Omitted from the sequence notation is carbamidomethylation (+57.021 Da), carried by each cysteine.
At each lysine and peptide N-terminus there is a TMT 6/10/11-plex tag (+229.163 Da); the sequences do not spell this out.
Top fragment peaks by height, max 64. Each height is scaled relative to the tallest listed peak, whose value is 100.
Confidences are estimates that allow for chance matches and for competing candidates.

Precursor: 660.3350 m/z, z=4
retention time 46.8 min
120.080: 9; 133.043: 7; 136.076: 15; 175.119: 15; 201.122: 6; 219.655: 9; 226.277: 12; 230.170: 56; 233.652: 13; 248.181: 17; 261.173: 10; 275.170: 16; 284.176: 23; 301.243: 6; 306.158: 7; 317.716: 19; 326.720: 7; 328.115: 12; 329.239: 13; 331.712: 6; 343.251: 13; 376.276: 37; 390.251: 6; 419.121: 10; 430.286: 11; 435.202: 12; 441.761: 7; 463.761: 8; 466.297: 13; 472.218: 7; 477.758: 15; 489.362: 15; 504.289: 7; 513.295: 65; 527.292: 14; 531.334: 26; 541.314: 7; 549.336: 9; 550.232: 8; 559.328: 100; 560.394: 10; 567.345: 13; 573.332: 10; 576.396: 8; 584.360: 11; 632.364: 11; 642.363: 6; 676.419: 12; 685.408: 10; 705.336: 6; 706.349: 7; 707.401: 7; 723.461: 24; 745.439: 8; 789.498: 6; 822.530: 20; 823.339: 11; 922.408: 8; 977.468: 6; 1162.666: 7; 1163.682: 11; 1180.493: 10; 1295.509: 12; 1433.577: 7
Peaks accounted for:
175.119: y1
306.158: y2
435.202: y3
550.232: y4
823.339: y6
922.408: y7
1180.493: y9
1295.509: y10
329.239: b1
466.297: b2
233.652: b2^2+
567.345: b3
284.176: b3^2+
390.251: b5^2+
549.336: b3-H2O
275.170: b3-H2O^2+
331.712: b4-H2O^2+
301.243: a1
133.043: C(cam) immonium
230.170: whole tag
Shortlist:
  VHTIVISVQHDEEVCLDEMR - 0.99
Mods: only the fixed ones | Monoisotopic mass: 2637.3094 Da | Precursor mass error: +0.6 ppm | Share of listed intensity explained: 29% | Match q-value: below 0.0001 | Protein: S-adenosylmethionine synthase isoform type-2 (MAT2A, P31153) | Position in protein: 200-219 | Taxon: Homo sapiens | Measured neutral mass: 2637.311 Da | Stretches of unproven order: I4-V5, I6-H10, C15-L16

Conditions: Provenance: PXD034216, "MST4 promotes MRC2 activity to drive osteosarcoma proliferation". In terms of species, the sample is from Homo sapiens. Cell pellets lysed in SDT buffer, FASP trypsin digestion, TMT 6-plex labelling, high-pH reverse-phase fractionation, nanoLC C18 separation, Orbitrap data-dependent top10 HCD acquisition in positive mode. Peptides were generated by digestion with trypsin. Mass spectrometer Orbitrap Fusion, fragmentation HCD.